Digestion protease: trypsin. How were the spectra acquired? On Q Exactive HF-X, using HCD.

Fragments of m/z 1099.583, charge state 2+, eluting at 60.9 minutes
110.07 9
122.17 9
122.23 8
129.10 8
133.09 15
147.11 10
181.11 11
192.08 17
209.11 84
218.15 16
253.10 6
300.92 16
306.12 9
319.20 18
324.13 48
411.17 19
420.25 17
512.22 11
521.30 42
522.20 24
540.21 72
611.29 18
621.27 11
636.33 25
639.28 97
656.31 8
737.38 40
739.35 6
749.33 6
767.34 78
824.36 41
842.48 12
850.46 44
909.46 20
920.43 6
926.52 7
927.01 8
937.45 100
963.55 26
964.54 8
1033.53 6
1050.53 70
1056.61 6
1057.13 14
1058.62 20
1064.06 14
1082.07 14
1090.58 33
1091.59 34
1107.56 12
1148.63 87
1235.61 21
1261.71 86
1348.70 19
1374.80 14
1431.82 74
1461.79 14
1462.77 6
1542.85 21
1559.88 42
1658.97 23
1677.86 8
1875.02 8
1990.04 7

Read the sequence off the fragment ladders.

From precursor m/z 1099.583 and charge 2+, the neutral mass comes to 2197.151 Da.

y series | from C-terminus | start H2O + H+ (19.018):
y1 147.11: +128.09 = K
y2 218.15: +71.04 = A
y3 319.20: +101.05 = T
y4 420.25: +101.05 = T
y5 521.30: +101.05 = T
y6 636.33: +115.03 = D
y7 737.38: +101.05 = T
y8 850.46: +113.08 = L/I
y9 963.55: +113.09 = L/I
y11 1148.63: +185.08 = possibly A + N, or G + Q
y12 1261.71: +113.08 = L/I
y13 1374.80: +113.09 = L/I
y14 1431.82: +57.02 = G
y15 1559.88: +128.06 = Q
y16 1658.97: +99.09 = V
The last y ion falls 539.19 short of MH+, which corresponds to a gap that this step does not resolve

Stepping through the b ions from the N-terminus, beginning from a proton (1.007):
b2 209.11: +208.10 = possibly A + H
b3 324.13: +115.02 = D
b4 411.17: +87.04 = S
b5 540.21: +129.04 = E
b6 639.28: +99.07 = V
b7 767.34: +128.06 = Q
b8 824.36: +57.02 = G
b9 937.45: +113.09 = L/I
b10 1050.53: +113.08 = L/I
b11 1107.56: +57.03 = G
b12 1235.61: +128.05 = Q
b13 1348.70: +113.09 = L/I
b14 1461.79: +113.09 = L/I
b16 1677.86: +216.07 = possibly D + T, or E + S

That gives [208.10 Da]DSEVQGLLGQLLTDTTTAK; these steps do not settle the rest. L is written for L/I.

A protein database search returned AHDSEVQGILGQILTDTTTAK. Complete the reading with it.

AH accounts for the 208.10 gap (calc. 208.096).
The peptide's calculated mass is 2197.123 Da.

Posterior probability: 99%
Peak labels: imm. H = 110.07 | y1-H2O = 129.10 | y1 = 147.11 | a2 = 181.11 | b2 = 209.11 | y2 = 218.15 | internal HD = 253.10 | b3-H2O = 306.12 | y3 = 319.20 | b3 = 324.13 | b4 = 411.17 | y4 = 420.25 | a5 = 512.22 | y5 = 521.30 | b5-H2O = 522.20 | b5 = 540.21 | a6 = 611.29 | b6-H2O = 621.27 | y6 = 636.33 | b6 = 639.28 | y7 = 737.38 | a7 = 739.35 | b7-H2O = 749.33 | b7 = 767.34 | b8 = 824.36 | y8 = 850.46 | a9 = 909.46 | b9-NH3 = 920.43 | b9 = 937.45 | y9 = 963.55 | b10 = 1050.53 | y20^2 = 1064.06 | prec-H2O^2 = 1090.58 | b11 = 1107.56 | y11 = 1148.63 | b12 = 1235.61 | y12 = 1261.71 | b13 = 1348.70 | y13 = 1374.80 | y14 = 1431.82 | b14 = 1461.79 | y15-NH3 = 1542.85 | y15 = 1559.88 | y16 = 1658.97 | b16 = 1677.86 | y18 = 1875.02 | y19 = 1990.04